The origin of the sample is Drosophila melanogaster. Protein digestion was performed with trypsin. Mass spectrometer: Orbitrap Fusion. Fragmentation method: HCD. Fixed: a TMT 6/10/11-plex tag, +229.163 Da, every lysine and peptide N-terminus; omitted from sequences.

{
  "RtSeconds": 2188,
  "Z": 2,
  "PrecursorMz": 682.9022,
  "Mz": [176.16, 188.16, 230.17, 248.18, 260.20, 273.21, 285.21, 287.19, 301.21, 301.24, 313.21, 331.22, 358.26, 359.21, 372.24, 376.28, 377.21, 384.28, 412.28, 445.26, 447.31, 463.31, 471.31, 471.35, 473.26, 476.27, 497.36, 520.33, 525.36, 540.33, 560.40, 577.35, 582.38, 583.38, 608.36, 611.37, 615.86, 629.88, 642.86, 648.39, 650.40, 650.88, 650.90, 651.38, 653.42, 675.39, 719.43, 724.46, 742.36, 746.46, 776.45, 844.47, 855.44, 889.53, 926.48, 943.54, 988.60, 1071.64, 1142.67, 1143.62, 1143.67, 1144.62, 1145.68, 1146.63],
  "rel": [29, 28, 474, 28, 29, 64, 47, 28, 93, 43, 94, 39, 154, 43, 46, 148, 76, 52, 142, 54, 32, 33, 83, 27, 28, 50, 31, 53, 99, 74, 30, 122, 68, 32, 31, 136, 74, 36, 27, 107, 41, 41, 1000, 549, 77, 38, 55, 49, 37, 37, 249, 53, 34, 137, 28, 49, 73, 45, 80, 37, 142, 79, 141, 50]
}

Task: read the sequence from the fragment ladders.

With m/z 682.9022 and charge 2+, the precursor has a neutral mass of 1363.790 Da.

y ions, from the C-terminus, starting at water plus a proton (19.018):
y1 376.28: +357.26 = K(+229.16)
y2 463.31: +87.03 = S
y3 520.33: +57.02 = G
y4 577.35: +57.02 = G
y5 648.39: +71.04 = A
y6 719.43: +71.04 = A
y7 776.45: +57.02 = G
y8 889.53: +113.08 = L/I
y9 988.60: +99.07 = V
Remaining mass between the last y ion and MH+: 376.20 = M(+15.99) with the terminal +229.16

Beginning at a proton (1.007), read the b ions from the N-terminus:
b1 377.21: +376.20 = M(+15.99) with the terminal +229.16
b2 476.27: +99.06 = V

The matched peptide reads M[Oxidation]VIGAAGGSK and has a calculated mass of 1363.790 Da. The mass differences alone cannot distinguish L from I.

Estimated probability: 0.99
Fragment matches:
cleaved tag: 230.17
y1-H2O: 358.26
y1: 376.28
b1: 377.21
b2-CH4SO: 412.28
y2: 463.31
b2: 476.27
y3: 520.33
b3-CH4SO: 525.36
y4: 577.35
b4-CH4SO: 582.38
y5: 648.39
precursor-CH4SO 2+: 650.90
b5-CH4SO: 653.42
y6: 719.43
b6-CH4SO: 724.46
y7: 776.45
y8: 889.53
y9: 988.60